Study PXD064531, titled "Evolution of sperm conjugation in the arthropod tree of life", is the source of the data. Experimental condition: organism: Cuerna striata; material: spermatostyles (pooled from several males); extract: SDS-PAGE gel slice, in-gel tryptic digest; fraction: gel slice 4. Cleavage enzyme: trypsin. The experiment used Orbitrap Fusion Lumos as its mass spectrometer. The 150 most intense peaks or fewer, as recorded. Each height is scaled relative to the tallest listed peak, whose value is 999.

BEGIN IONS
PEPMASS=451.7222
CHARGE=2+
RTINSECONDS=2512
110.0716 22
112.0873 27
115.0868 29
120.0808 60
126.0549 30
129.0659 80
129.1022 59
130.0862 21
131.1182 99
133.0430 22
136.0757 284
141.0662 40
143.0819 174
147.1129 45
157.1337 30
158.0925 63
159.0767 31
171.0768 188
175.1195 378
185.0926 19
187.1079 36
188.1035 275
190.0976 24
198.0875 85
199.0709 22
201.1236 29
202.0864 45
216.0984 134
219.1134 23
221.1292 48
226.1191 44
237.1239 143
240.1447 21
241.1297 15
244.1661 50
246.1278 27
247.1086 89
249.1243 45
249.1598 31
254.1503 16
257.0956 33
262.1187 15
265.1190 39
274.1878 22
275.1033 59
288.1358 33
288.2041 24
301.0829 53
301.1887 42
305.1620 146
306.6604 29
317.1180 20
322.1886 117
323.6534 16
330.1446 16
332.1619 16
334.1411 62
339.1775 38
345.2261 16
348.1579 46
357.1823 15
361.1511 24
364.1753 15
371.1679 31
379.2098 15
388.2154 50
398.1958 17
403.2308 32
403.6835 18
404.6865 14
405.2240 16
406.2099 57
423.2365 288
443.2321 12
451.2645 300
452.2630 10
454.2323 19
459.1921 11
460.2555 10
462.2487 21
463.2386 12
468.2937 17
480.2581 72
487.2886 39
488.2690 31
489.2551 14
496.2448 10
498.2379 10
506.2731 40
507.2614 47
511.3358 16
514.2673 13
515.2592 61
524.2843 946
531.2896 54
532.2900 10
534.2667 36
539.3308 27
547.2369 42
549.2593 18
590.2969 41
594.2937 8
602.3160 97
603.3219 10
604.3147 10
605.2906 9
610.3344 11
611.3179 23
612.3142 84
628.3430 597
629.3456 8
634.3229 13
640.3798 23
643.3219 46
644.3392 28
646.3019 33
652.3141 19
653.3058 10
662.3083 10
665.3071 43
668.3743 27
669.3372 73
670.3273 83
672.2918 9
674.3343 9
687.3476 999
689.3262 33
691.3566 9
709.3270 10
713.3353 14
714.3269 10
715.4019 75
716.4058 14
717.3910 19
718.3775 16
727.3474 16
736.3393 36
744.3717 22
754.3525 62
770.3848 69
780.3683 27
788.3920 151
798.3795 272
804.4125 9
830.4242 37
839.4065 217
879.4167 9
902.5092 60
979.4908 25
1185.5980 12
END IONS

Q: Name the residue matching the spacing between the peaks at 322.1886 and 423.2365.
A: The spacing comes out at 101.0479. That corresponds to threonine (T), residue mass 101.0477.

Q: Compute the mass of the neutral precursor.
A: 901.430 Da, calculated as (m/z − 1.00728) × 2.

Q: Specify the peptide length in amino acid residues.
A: It has 7 residues.

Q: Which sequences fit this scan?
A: NTYTTFR
Match confidence: 99%
Next best: nothing close

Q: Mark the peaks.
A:
m/z 687.3476: y5
m/z 524.2843: y4
m/z 175.1195: y1
m/z 423.2365: y3
m/z 136.0757: Y immonium
m/z 188.1035: a2
m/z 788.3920: y6
m/z 305.1620: y2-NH3
m/z 237.1239: int(TY-CO)
m/z 216.0984: b2
m/z 322.1886: y2
m/z 247.1086: int(TY-H2O)
m/z 198.0875: b2-H2O
m/z 670.3273: y5-NH3
m/z 669.3372: y5-H2O
m/z 770.3848: y6-H2O
m/z 158.0925: y1-NH3
m/z 120.0808: F immonium
m/z 406.2099: y3-NH3
m/z 221.1292: int(TF-CO)
m/z 507.2614: y4-NH3
m/z 249.1243: int(TF)
m/z 506.2731: y4-H2O
m/z 265.1190: int(TY)
m/z 112.0873: R-NH3 immonium
m/z 361.1511: b3-H2O
m/z 199.0709: b2-NH3
m/z 405.2240: y3-H2O